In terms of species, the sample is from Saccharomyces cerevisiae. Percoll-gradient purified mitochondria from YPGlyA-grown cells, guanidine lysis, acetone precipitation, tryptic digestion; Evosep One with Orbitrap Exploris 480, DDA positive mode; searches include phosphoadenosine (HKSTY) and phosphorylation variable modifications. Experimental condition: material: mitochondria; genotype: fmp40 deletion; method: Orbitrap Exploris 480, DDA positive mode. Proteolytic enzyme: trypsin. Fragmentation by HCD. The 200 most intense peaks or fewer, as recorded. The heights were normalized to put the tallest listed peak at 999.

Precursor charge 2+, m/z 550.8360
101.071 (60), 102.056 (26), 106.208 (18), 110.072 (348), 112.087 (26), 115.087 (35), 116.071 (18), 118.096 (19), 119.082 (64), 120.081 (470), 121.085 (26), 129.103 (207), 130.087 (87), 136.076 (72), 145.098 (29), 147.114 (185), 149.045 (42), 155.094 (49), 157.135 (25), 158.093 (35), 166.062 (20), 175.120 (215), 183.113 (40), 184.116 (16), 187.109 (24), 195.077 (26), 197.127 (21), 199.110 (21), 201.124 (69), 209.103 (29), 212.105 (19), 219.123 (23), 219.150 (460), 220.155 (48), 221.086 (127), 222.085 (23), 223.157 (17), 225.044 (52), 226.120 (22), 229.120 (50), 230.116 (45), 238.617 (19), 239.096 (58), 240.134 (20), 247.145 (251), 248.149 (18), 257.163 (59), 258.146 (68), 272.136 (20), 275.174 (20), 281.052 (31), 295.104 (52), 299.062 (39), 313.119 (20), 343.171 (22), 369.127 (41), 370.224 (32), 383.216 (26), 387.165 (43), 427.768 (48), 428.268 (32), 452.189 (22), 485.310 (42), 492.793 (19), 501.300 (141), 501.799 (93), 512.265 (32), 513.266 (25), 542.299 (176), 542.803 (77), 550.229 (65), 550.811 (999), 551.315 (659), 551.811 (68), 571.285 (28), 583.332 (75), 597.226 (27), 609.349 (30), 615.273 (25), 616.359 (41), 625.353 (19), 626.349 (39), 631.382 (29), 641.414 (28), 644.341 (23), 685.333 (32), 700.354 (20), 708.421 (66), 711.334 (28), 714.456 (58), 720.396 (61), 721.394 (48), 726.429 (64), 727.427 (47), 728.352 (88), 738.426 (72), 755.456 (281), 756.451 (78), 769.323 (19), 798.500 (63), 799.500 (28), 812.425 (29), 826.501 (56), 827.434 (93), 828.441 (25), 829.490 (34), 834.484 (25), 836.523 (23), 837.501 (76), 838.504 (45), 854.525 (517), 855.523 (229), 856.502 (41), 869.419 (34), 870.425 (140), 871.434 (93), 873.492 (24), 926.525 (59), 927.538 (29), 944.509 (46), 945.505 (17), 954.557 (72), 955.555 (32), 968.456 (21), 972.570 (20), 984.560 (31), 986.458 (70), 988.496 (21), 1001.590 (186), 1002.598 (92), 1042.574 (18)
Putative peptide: VFVNRPLQK
Match confidence: 99%
Modifications: none
Elemental formula: C51H85N15O12
Intensity explained: 42%
Cleavages seen: 7 of 8
Protein match: Alpha-ketoglutarate dehydrogenase subunit 4, mitochondrial (YMR31, P19955)
Position in protein: 83-91
Protein's organism: Saccharomyces cerevisiae
Measured neutral mass: 1099.657 Da
Peptide ends: one end was not made by the enzyme
Peak labels: 854.53 -> y(7), 120.08 -> immonium F, 219.15 -> a(2), 755.46 -> y(6), 247.15 -> b(2), 855.52 -> y(7) iso1, 129.10 -> y(1)-H2O, 1001.59 -> y(8), 147.11 -> y(1), 501.30 -> y(8)++, 501.80 -> y(8)++ iso1, 1002.60 -> y(8) iso1, 130.09 -> y(1)-NH3, 837.50 -> y(7)-NH3, 738.43 -> y(6)-NH3, 954.56 -> b(8), 258.15 -> y(2)-NH3, 798.50 -> a(7), 101.07 -> immonium Q, 257.16 -> y(2)-H2O, 826.50 -> b(7), 427.77 -> y(7)++, 220.16 -> a(2) iso1, 838.50 -> y(7)-NH3 iso1, 485.31 -> y(4), 616.36 -> b(5), 370.22 -> internal VNR, 955.56 -> b(8) iso1, 428.27 -> y(7)++ iso1, 984.56 -> y(8)-NH3, 641.41 -> y(5), 799.50 -> a(7) iso1, 112.09 -> immonium R-NH3, 121.09 -> immonium F iso1, 275.17 -> y(2), 248.15 -> b(2) iso1